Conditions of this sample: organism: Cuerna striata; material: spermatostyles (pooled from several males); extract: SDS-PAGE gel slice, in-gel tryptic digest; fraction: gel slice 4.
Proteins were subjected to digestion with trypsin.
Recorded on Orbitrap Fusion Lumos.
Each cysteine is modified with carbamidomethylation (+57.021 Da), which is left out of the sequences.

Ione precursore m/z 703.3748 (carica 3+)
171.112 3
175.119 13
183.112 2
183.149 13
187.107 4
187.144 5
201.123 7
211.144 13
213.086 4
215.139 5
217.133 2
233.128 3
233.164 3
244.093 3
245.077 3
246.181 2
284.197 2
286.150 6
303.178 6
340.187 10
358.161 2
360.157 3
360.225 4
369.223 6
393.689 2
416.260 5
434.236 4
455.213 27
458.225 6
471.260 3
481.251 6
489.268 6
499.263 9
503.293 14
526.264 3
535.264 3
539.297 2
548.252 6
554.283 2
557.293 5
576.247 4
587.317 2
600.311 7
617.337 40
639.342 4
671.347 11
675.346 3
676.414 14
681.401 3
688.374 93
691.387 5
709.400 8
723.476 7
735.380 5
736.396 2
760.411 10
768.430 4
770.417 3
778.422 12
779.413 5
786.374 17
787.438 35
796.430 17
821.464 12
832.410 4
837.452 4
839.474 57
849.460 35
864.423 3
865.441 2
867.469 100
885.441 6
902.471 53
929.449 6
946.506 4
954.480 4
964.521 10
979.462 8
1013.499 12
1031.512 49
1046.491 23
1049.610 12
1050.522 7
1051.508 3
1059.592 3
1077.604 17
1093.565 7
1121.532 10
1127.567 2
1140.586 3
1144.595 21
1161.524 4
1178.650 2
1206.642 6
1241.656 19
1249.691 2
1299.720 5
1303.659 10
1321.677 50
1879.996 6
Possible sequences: {"EVNRPLSAPLEDVANSIQR": "99%"}
Calculated mass: 2107.1022 Da | Precursor mass error: +0.2 ppm | Intensity explained: 77% | Backbone bonds with an ion: 15 of 18 | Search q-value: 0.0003 | From protein: Isocitrate dehydrogenase [NAD] subunit, mitochondrial (g.29266, A0A1B6FXP9) | Residues: 84-102 | Residues whose order the peaks leave open: E1-V2, N3-R4, P5-L6
Labelled peaks: 175.119 -> y1, 303.178 -> y2, 416.260 -> y3, 503.293 -> y4, 617.337 -> y5, 688.374 -> y6, 787.438 -> y7, 902.471 -> y8, 1031.512 -> y9, 1144.595 -> y10, 1241.656 -> y11, 1879.996 -> y17, 499.263 -> b4, 709.400 -> b6, 796.430 -> b7, 867.469 -> b8, 434.236 -> b8++, 964.521 -> b9, 1077.604 -> b10, 1206.642 -> b11, 1321.677 -> b12, 286.150 -> y2-NH3, 600.311 -> y5-NH3, 671.347 -> y6-NH3, 770.417 -> y7-NH3, 885.441 -> y8-NH3, 1013.499 -> y9-H2O, 1127.567 -> y10-NH3, 481.251 -> b4-H2O, 691.387 -> b6-H2O, 778.422 -> b7-H2O, 779.413 -> b7-NH3, 849.460 -> b8-H2O, 946.506 -> b9-H2O, 1059.592 -> b10-H2O, 1303.659 -> b12-H2O, 201.123 -> a2, 681.401 -> a6, 839.474 -> a8, 1049.610 -> a10, 1178.650 -> a11, 171.112 -> VA internal, 183.149 -> PL-CO internal, 211.144 -> PL internal, 245.077 -> ED internal, 340.187 -> PLE internal, 358.161 -> LED internal, 455.213 -> PLED internal, 554.283 -> PLEDV internal